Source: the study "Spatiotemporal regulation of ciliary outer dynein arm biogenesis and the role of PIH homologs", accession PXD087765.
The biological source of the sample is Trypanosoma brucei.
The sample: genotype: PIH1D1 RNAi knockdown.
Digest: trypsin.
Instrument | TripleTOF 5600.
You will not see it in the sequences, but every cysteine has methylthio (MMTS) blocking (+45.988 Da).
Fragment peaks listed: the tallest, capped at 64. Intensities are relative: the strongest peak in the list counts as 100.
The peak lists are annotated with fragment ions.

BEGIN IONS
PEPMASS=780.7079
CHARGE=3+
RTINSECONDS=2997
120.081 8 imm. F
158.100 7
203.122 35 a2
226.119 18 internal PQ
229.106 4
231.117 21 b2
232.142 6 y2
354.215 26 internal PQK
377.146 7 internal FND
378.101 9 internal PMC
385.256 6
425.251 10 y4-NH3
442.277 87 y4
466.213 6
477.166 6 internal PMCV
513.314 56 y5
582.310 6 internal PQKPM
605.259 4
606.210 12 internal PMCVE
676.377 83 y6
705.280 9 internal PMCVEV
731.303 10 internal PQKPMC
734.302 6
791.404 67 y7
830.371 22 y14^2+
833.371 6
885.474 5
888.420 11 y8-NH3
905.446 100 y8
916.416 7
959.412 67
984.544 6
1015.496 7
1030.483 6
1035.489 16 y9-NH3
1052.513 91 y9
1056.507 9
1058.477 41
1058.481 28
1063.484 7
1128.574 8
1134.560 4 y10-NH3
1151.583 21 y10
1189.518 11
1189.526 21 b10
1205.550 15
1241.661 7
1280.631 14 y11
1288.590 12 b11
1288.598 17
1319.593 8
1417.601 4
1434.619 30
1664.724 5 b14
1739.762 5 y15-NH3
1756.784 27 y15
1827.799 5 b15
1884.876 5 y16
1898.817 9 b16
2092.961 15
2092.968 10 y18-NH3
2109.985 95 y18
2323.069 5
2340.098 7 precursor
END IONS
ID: MVPQKPMCVEVFNDYAPLGR
P(correct): 0.99
Other possibilities: n/a
Formula: C103H162N26O28S4
Backbone bonds with an ion: 13 of 19
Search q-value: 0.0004
Neutral mass: 2339.102 Da